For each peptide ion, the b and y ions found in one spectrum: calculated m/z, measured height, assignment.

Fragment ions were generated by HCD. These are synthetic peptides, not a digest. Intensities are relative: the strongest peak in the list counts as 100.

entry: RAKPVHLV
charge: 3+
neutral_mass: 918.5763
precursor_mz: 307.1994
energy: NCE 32
moz: [118.086, 227.150, 228.146, 231.170, 282.679, 345.214, 356.240, 368.229, 401.756, 453.293, 467.298, 552.362, 564.350, 689.421]
height: [23, 2, 45, 8, 6, 100, 34, 24, 4, 3, 5, 19, 4, 3]
assignment: ["y1", "b4^2", "b2", "y2", "y5^2", "b6^2", "b3", "y3", "b7^2", "b4", "y4", "b5", "y5", "b6"]

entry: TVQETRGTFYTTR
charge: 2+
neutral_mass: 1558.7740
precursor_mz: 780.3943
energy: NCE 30
moz: [175.119, 201.123, 276.167, 329.182, 377.214, 540.278, 551.786, 592.291, 616.307, 680.336, 687.346, 715.373, 772.395, 845.415, 873.442, 1020.511, 1183.574, 1284.622, 1385.670]
height: [84, 19, 6, 6, 6, 6, 100, 3, 16, 10, 10, 19, 23, 48, 6, 23, 23, 19, 26]
assignment: ["y1", "b2", "y2", "b3", "y3", "y4", "y9^2", "b10^2", "y10^2", "y11^2", "y5", "b6", "b7", "y7", "b8", "b9", "b10", "b11", "b12"]

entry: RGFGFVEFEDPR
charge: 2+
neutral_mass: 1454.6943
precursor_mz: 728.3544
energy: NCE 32
moz: [175.119, 272.172, 793.399, 1069.510, 1095.510, 1184.537]
height: [8, 100, 2, 2, 1, 56]
assignment: ["y1", "y2", "b7", "b9", "y9", "b10"]

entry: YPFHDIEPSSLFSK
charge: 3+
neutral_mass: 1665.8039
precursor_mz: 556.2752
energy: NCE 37
moz: [147.113, 234.145, 261.123, 273.129, 330.642, 381.213, 383.211, 387.184, 408.192, 494.297, 500.232, 545.251, 581.329, 630.317, 660.278, 668.361, 765.414, 773.362, 894.457, 902.404, 1007.541, 1122.568, 1259.627, 1406.695]
height: [21, 62, 11, 6, 21, 66, 28, 4, 2, 15, 2, 6, 28, 15, 60, 55, 100, 17, 9, 17, 6, 11, 2, 2]
assignment: ["y1", "y2", "b2", "b4^2", "b5^2", "y3", "y7^2", "b6^2", "b3", "y4", "b8^2", "b4", "y5", "y11^2", "b5", "y6", "y7", "b6", "y8", "b7", "y9", "y10", "y11", "y12"]

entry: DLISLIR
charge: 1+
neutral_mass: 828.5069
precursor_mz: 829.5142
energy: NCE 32
moz: [175.119, 229.118, 342.202, 429.234, 542.318, 714.487]
height: [54, 22, 24, 24, 12, 100]
assignment: ["y1", "b2", "b3", "b4", "b5", "y6"]

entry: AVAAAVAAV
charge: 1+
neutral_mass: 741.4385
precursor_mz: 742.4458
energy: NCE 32
moz: [171.113, 189.123, 242.150, 260.160, 313.187, 359.229, 384.224, 483.293, 554.330, 625.367]
height: [9, 3, 35, 3, 68, 1, 100, 36, 19, 3]
assignment: ["b2", "y2", "b3", "y3", "b4", "y4", "b5", "b6", "b7", "b8"]

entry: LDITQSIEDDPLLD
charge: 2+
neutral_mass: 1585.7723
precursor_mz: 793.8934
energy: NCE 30
moz: [229.118, 247.129, 342.202, 443.250, 457.266, 571.309, 658.341, 900.467, 1130.521, 1340.658]
height: [20, 100, 19, 25, 43, 30, 28, 17, 78, 14]
assignment: ["b2", "y2", "b3", "b4", "y4", "b5", "b6", "b8", "b10", "b12"]

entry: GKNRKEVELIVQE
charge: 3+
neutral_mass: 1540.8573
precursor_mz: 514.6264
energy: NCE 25
moz: [148.060, 276.119, 375.187, 456.268, 471.262, 527.804, 584.346, 633.880, 697.909]
height: [27, 9, 2, 1, 2, 16, 91, 100, 42]
assignment: ["y1", "y2", "y3", "b4", "b8^2", "b9^2", "b10^2", "b11^2", "b12^2"]